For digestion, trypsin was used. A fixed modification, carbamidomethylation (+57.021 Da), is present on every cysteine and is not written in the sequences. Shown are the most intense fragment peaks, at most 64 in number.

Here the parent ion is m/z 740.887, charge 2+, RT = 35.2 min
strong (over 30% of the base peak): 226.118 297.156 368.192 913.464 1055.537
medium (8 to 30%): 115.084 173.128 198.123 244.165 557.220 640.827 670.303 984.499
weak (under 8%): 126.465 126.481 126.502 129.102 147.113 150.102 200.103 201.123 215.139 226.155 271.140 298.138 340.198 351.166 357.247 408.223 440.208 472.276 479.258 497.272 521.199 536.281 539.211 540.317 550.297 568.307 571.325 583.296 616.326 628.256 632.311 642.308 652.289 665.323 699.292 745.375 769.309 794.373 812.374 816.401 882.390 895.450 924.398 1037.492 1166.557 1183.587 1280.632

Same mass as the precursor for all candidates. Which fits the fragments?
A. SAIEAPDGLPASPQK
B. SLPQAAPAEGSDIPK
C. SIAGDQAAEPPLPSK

The answer is B, SLPQAAPAEGSDIPK.

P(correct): 99%
Peak assignments:
147.11	y1
244.17	y2
357.25	y3
472.28	y4
616.33	y6
745.38	y7
816.40	y8
913.46	y9
984.50	y10
1055.54	y11
1183.59	y12
1280.63	y13
640.83	y13 2+
201.12	b2
497.27	b5
568.31	b6
129.10	y1-H2O
226.16	y2-H2O
895.45	y9-H2O
1166.56	y12-NH3
583.30	y12-H2O 2+
632.31	y13-NH3 2+
408.22	b4-H2O
479.26	b5-H2O
550.30	b6-H2O
173.13	a2
540.32	a6
198.12	internal-PQ-CO
200.10	internal-QA
226.12	internal-PQ
271.14	internal-QAA
297.16	internal-PQA
298.14	internal-PAE
368.19	internal-PQAA
536.28	internal-PQAAPA
557.22	internal-PAEGSD